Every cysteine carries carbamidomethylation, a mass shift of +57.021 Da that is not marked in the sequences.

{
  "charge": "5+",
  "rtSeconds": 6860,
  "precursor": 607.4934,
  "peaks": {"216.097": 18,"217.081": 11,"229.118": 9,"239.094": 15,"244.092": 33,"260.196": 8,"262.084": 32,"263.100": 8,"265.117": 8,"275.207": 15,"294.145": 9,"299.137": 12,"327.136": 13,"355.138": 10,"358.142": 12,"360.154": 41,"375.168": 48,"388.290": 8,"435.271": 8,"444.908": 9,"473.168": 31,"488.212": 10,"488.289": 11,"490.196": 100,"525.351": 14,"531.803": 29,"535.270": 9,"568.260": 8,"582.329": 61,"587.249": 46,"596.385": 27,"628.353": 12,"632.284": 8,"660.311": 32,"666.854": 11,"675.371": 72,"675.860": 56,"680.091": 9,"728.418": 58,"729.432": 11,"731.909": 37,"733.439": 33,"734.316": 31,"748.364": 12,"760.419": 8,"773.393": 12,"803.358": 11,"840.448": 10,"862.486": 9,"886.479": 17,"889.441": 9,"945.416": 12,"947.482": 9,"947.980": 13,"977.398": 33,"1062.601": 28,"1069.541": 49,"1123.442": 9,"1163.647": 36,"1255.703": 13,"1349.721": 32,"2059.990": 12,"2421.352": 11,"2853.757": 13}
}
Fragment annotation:
275.207: y2 +KK
388.290: y3 +L
525.351: y4 +H
596.385: y5 +A
733.439: y6 +H
862.486: y7 +E
488.289: y8++ +L
1062.601: y9 +S
531.803: y9++
1163.647: y10 +T
582.329: y10++
1349.721: y11 +W
675.371: y11++
731.909: y12++ +I
947.482: y16++
262.084: b2 +M[Oxidation]N
375.168: b3 +L
490.196: b4 +D
587.249: b5 +P
734.316: b6 +F
977.398: b8 +DQ
666.854: y11-NH3++
358.142: b3-NH3
473.168: b4-NH3
1123.442: b9-NH3
216.097: internal SQ
217.081: internal TD
229.118: internal LD
244.092: internal DQ
263.100: internal FD
265.117: internal YT
360.154: internal DPF
488.212: internal PFDQ
947.980: y16++ 13C
Match: M[Oxidation]NLDPFDQYTDSQIWTSLEHAHLKK
P(correct): 0.99
Could also be: none close
Modified residues: oxidation on M1 | Elemental formula: C135H201N35O43S | Precursor error: -1.1 ppm | Explained intensity: 66% | Cleavages seen: 18 of 24 | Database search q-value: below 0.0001

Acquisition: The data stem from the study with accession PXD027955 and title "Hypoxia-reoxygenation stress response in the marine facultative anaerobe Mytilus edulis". Material from Mytilus edulis was analysed. Sample conditions: material: digestive gland mitochondria; extract: phosphoprotein enrichment; treatment: hypoxia-reoxygenation (10 min anoxia, 15 min reoxygenation). Proteins were cut into peptides with trypsin. Analysis was carried out on Q Exactive.